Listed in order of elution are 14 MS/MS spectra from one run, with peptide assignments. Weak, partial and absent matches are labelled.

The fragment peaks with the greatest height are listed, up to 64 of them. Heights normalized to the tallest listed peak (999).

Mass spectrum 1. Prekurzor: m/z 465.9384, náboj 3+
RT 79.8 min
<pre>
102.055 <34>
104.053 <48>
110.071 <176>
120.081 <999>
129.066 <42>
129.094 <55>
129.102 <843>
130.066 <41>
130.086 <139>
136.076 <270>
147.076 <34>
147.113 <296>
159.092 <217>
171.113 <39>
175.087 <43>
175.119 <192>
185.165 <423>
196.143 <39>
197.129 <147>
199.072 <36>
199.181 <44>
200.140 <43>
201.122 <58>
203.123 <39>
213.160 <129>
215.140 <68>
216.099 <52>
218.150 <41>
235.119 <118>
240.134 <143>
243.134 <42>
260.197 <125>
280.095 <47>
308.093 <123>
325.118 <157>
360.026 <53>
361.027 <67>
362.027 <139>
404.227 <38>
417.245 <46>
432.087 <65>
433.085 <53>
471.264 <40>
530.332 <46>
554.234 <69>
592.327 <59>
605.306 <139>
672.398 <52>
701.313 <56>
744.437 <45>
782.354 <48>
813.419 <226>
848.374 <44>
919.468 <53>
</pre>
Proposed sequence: VIIEKPFGHDLK
Probability: 0.80
Ions assigned:
- 102.055: immonium E
- 110.071: immonium H
- 120.081: immonium F
- 129.102: y1-H2O
- 130.086: y1-NH3
- 147.113: y1
- 185.165: a2
- 213.160: b2
- 260.197: y2
- 471.264: y8(2+)
- 554.234: int. PFGHD
- 592.327: y10(2+)
- 813.419: y7

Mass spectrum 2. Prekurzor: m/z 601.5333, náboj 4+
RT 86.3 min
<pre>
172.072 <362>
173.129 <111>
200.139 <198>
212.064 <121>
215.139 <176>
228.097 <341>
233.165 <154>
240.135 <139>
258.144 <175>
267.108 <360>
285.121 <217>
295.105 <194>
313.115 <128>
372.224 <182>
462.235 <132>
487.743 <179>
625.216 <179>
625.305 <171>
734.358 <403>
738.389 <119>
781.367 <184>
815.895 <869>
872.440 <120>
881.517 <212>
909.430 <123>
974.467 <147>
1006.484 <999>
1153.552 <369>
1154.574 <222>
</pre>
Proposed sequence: GNGTGGESIYGEKFPDENFKEK
Probability: 0.90
Calculated monoisotopic mass: 2402.1026 Da
Ions assigned:
- 172.072: b2
- 212.064: b3-NH3
- 258.144: y2-H2O
- 313.115: b4-NH3
- 462.235: int. GEKF
- 734.358: y12(2+)
- 815.895: y13(2+)
- 872.440: y14(2+)
- 909.430: y7
- 1006.484: y8
- 1153.552: y9

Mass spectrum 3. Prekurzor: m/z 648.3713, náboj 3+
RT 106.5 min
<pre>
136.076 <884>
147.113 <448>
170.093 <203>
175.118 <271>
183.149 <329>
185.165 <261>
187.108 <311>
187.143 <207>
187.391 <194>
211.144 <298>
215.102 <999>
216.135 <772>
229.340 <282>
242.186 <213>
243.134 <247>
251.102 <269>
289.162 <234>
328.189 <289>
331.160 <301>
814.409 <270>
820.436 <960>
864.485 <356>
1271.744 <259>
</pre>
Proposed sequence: SKDVIEPILKPQWYVK
Probability: 0.90
Calculated monoisotopic mass: 1942.0928 Da
Source protein: Valine--tRNA ligase (glp-4, Q9U1Q4)
Location: 448-463
Ions assigned:
- 136.076: immonium Y
- 147.113: y1
- 183.149: int. PI-CO
- 187.108: int. DV-CO
- 211.144: int. PI
- 215.102: int. DV
- 216.135: b2
- 242.186: int. LK
- 243.134: int. IE
- 331.160: b3
- 820.436: y6
- 864.485: y14(2+)
- 1271.744: y10

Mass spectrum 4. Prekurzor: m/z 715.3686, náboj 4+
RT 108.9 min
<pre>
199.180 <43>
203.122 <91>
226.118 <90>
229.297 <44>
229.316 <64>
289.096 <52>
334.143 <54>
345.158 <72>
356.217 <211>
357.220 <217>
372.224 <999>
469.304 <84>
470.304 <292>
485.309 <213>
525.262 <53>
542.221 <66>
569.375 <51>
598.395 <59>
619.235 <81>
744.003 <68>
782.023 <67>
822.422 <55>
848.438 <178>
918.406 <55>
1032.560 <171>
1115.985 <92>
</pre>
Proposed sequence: AIC[Carbamidomethyl]LLNHPIPNTNDAQSC[Carbamidomethyl]QIIIPQK
Probability: 0.90
Calculated monoisotopic mass: 2857.4579 Da
Source protein: Rab GDP dissociation inhibitor (gdi-1, Q2V4S2)
Location: 301-325
Ions assigned:
- 226.118: int. PQ
- 289.096: int. C[Carbamidomethyl]Q
- 345.158: b3
- 372.224: y3
- 485.309: y4
- 542.221: int. PNTND
- 598.395: y5
- 822.422: b7
- 1032.560: b9

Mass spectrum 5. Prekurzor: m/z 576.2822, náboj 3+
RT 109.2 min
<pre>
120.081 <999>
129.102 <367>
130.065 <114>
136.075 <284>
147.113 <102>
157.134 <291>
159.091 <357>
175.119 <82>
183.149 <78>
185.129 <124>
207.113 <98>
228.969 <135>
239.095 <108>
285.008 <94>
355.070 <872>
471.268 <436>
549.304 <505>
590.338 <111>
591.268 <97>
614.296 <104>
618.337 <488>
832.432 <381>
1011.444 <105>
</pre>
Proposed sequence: RSVQFVDWC[Carbamidomethyl]PTGFK
Probability: 0.90
Calculated monoisotopic mass: 1725.8297 Da
Ions assigned:
- 120.081: immonium F
- 129.102: y1-H2O
- 147.113: y1
- 159.091: immonium W
- 471.268: b4
- 549.304: y5
- 590.338: a5
- 618.337: b5
- 832.432: b7

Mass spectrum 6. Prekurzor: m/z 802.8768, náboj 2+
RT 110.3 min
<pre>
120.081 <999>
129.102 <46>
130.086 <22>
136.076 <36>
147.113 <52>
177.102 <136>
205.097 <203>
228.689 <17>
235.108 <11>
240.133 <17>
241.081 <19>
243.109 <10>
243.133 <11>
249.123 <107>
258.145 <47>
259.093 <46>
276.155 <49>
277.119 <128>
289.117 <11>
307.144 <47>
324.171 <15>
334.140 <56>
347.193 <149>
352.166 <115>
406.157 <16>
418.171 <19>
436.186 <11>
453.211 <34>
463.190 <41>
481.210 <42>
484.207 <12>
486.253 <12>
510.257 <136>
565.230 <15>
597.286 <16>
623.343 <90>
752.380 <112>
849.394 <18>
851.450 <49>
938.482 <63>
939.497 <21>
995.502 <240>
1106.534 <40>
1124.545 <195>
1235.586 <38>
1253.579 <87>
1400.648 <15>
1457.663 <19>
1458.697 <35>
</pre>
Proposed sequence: FGFEEGSVELYAEK
Probability: 0.99
Calculated monoisotopic mass: 1603.7406 Da
Source protein: Small ribosomal subunit protein uS3 (rps-3, P48152)
Location: 79-92
Ions assigned:
- 120.081: immonium F
- 129.102: y1-H2O
- 130.086: y1-NH3
- 136.076: immonium Y
- 147.113: y1
- 177.102: a2
- 205.097: b2
- 235.108: int. YA
- 241.081: int. EE-H2O
- 243.133: int. EL
- 249.123: int. FE-CO
- 258.145: y2-H2O
- 259.093: int. EE
- 276.155: y2
- 277.119: int. FE
- 324.171: a3
- 334.140: int. GFE
- 347.193: y3
- 352.166: b3
- 406.157: int. FEE
- 453.211: a4
- 463.190: b4-H2O
- 481.210: b4
- 510.257: y4
- 623.343: y5
- 752.380: y6
- 851.450: y7
- 938.482: y8
- 995.502: y9
- 1106.534: y10-H2O
- 1124.545: y10
- 1235.586: y11-H2O
- 1253.579: y11
- 1400.648: y12
- 1457.663: y13

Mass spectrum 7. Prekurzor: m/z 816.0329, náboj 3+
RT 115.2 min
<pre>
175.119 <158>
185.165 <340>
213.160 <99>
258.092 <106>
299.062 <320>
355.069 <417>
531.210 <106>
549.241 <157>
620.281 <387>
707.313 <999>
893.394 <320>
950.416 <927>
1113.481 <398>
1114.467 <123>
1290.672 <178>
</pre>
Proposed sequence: LVSSPC[Carbamidomethyl]C[Carbamidomethyl]IVTSEYGWSANMER
Probability: 0.90
Calculated monoisotopic mass: 2445.0763 Da
Source protein: Heat shock protein 90 (hsp-90, Q18688)
Location: 562-582
Ions assigned:
- 175.119: y1
- 185.165: a2
- 213.160: b2
- 258.092: int. PC[Carbamidomethyl]
- 549.241: y4
- 620.281: y5
- 707.313: y6
- 893.394: y7
- 950.416: y8
- 1113.481: y9

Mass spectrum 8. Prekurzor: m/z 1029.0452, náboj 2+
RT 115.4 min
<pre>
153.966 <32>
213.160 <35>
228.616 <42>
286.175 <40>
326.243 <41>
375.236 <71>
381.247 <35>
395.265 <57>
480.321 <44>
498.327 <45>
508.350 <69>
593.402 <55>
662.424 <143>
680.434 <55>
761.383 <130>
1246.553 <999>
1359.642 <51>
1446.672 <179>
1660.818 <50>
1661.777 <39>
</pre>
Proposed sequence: VLLATLSIPEGSDSPSDLSR
Probability: 0.90
Calculated monoisotopic mass: 2056.0688 Da
Source protein: Eukaryotic translation initiation factor 3 subunit A (egl-45, P34339)
Location: 331-350
Ions assigned:
- 213.160: b2
- 286.175: int. LAT
- 326.243: b3
- 375.236: y3
- 480.321: b5-H2O
- 498.327: b5
- 593.402: b6-H2O
- 680.434: b7-H2O
- 761.383: y7
- 1246.553: y12
- 1359.642: y13
- 1446.672: y14
- 1660.818: y16

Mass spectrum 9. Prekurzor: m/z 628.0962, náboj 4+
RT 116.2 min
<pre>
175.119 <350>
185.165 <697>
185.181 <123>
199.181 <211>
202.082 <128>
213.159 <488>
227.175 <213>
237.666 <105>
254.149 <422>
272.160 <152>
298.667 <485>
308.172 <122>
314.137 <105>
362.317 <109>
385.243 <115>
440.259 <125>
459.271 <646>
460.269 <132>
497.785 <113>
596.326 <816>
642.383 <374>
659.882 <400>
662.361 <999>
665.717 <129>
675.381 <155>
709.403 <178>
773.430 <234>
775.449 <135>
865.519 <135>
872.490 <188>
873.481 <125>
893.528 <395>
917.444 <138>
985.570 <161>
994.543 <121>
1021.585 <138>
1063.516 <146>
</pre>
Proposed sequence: [Gln->pyro-Glu]-QTTSNLGHLQKPSIQALIHGLNR
Probability: 0.90
Calculated monoisotopic mass: 2508.3561 Da
Source protein: 26S proteasome non-ATPase regulatory subunit 14 (rpn-11, O76577)
Location: 178-200
Ions assigned:
- 175.119: y1
- 199.181: int. LI-CO
- 202.082: int. SN
- 227.175: int. LI
- 298.667: y5(2+)
- 308.172: int. LGH
- 314.137: b3
- 440.259: y12(3+)
- 459.271: y4
- 596.326: y5
- 659.882: y12(2+)
- 665.717: y18(3+)
- 709.403: y6
- 893.528: y8
- 917.444: b9-H2O
- 1021.585: y9
- 1063.516: b10

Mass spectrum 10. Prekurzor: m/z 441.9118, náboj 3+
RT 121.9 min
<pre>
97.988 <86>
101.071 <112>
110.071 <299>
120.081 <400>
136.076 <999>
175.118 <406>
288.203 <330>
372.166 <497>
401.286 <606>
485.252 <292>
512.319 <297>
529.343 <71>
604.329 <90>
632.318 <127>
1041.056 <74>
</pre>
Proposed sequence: SFHIFYQILR
Probability: 0.99
Calculated monoisotopic mass: 1322.7135 Da
Source protein: Myosin-11 (nmy-1, Q20641)
Location: 287-296
Ions assigned:
- 101.071: immonium Q
- 110.071: immonium H
- 120.081: immonium F
- 136.076: immonium Y
- 175.118: y1
- 288.203: y2
- 372.166: b3
- 401.286: y3
- 485.252: b4
- 512.319: y4-NH3
- 529.343: y4
- 632.318: b5

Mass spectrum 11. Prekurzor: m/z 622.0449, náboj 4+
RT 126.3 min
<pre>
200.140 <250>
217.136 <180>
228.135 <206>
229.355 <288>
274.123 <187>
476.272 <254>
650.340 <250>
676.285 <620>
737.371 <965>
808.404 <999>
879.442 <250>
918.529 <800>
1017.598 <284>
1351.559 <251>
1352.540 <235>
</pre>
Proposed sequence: LC[Carbamidomethyl]YVAHDFESELAAAASSSSLEK
Probability: 0.90
Calculated monoisotopic mass: 2484.1479 Da
Source protein: Actin (act-5, O45815)
Location: 216-238
Ions assigned:
- 274.123: b2
- 476.272: y4
- 650.340: y6
- 676.285: b11(2+)
- 737.371: y7
- 808.404: y8
- 879.442: y9
- 1351.559: b11

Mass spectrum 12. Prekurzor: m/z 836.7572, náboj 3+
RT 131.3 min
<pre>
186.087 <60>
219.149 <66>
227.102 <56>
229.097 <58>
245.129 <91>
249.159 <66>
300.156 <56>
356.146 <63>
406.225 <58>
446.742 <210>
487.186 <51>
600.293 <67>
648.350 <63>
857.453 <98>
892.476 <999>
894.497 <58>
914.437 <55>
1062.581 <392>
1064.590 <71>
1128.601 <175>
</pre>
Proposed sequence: AVETQAAQDYAGQLGIPFLETSAK
Probability: 0.90
Calculated monoisotopic mass: 2507.2544 Da
Source protein: RAB family (rab-1, Q9UAQ6)
Location: 133-156
Ions assigned:
- 186.087: int. GQ
- 245.129: int. PF
- 300.156: b3
- 406.225: y4
- 446.742: y8(2+)
- 600.293: b6
- 648.350: y6
- 892.476: y8
- 914.437: b9
- 1062.581: y10

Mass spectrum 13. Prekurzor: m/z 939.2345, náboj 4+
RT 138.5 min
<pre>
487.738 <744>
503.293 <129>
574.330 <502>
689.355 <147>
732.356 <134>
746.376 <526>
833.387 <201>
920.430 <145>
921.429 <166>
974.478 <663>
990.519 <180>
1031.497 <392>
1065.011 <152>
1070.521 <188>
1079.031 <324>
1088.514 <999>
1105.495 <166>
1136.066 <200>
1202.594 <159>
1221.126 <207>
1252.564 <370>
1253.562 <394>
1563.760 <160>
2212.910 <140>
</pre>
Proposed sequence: AVIPANLIDDKTIYHLNPC[Carbamidomethyl]GSFIIGGPMGDAGLTGR
Probability: 0.60
Ions assigned:
- 487.738: y10(2+)
- 503.293: y5
- 574.330: y6
- 689.355: y7
- 746.376: y8
- 974.478: y10
- 1031.497: y11
- 1088.514: y12

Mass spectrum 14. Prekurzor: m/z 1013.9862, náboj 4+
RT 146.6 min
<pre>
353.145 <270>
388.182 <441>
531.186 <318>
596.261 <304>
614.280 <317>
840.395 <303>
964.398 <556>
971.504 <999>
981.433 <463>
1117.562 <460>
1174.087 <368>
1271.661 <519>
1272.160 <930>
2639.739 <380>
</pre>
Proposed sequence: EQLNEFGYPGDTC[Carbamidomethyl]PVIFGSALC[Carbamidomethyl]ALEGKQPEIGEEAVK
Probability: 0.60
Ions assigned:
- 531.186: int. PGDTC[Carbamidomethyl]
- 596.261: b5-H2O
- 614.280: b5
- 964.398: b8-NH3
- 971.504: y9
- 981.433: b8
- 1271.661: y24(2+)
- 1272.160: y24(2+) M+1

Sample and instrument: The analysed material came from Caenorhabditis elegans. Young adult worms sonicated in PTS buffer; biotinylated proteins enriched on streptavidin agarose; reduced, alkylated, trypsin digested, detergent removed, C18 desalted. The sample: material: whole animals, neuronal proteins labelled by TurboID; genotype: pan-neuronal pkc-1(A160E) gain of function; pan-neuronal TurboID; time: young adult; extract: streptavidin-enriched proteins, total peptides. The protease here was trypsin. Run on Q Exactive HF, fragmented with HCD.